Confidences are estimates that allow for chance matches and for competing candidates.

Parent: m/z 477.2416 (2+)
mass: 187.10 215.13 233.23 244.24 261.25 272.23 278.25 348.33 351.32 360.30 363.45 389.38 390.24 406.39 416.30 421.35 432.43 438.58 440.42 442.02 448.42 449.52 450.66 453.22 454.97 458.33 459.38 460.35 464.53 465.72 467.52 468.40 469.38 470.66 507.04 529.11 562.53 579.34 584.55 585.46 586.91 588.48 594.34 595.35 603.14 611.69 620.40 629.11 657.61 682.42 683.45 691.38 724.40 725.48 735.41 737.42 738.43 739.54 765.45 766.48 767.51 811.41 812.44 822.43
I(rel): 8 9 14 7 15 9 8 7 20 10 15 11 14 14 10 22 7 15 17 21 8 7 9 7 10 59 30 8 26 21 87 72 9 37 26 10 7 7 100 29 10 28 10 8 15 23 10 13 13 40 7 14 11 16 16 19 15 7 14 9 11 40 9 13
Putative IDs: {"AAESMIFGK": 0.99}
Modifications: none
Precursor error: -0.2 ppm
Intensity explained: 18%
Backbone bonds with an ion: 5 of 8
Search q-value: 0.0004
Labelled peaks:
ion	m/z
y3	351.32
y4	464.53
y6	682.42
y7	811.41
y7²⁺	406.39
y8²⁺	442.02
b3	272.23
b6	603.14
y2-NH3	187.10
a3	244.24
y6 iso1	683.45
y7 iso1	812.44

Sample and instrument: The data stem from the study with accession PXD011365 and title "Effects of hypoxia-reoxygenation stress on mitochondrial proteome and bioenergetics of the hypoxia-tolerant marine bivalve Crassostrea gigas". The sample was sourced from Magallana gigas. Experimental condition: material: gill mitochondria; extract: phosphoprotein-enriched mitochondrial proteins. Enzyme used for proteolysis: trypsin. Low-resolution MS/MS; allow 0.5 m/z on fragment masses.